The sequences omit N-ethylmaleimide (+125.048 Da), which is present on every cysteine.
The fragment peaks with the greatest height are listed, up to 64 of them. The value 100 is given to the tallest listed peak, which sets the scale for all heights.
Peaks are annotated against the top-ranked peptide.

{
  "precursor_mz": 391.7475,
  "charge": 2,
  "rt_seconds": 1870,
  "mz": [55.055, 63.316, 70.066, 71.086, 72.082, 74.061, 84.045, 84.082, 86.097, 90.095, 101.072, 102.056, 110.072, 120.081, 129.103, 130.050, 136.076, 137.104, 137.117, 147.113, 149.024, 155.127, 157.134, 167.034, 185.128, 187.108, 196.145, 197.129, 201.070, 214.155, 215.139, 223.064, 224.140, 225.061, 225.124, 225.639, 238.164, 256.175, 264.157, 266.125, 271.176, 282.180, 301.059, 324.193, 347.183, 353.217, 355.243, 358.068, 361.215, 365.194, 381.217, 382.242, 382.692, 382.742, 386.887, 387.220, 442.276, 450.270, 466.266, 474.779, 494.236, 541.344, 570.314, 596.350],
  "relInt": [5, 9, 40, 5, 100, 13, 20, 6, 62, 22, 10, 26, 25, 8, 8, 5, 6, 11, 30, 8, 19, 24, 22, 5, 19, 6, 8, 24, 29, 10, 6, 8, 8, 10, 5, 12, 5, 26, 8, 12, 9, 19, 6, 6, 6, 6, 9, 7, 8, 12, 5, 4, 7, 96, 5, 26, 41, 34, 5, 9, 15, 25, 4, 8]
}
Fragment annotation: 155.13 = y(1), 256.18 = y(2), 355.24 = y(3), 442.28 = y(4), 541.34 = y(5), 271.18 = y(5)++, 137.12 = y(1)-H2O, 238.16 = y(2)-H2O, 224.14 = b(2)-H2O, 225.12 = b(2)-NH3, 324.19 = b(3)-NH3, 101.07 = a(1), 214.16 = a(2), 382.74 = precursor-H2O++, 187.11 = internal VS, 72.08 = imm V, 74.06 = imm T, 84.05 = imm Q-NH3, 86.10 = imm L/I
Best match: QLVSVTK[+8.0142]
How sure: secure
Molecular formula: C28[13C]6H63N7[15N]2O11 | Monoisotopic mass: 781.4789 Da | Intensity explained: 48% | Protein: Heat shock protein 83 (Hsp83, P02828) | Organism: Drosophila melanogaster | Residues the ladder does not order: Q1-L2

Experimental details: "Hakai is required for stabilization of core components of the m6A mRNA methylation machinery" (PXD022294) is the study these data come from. This one is from Drosophila melanogaster. Sample details: strain: S2R+; material: cells; silac mix: Hakai knockdown (heavy) vs lacZ control knockdown (light), forward. The proteins had been digested by trypsin. Fragmentation: HCD; instrument: Q Exactive Plus.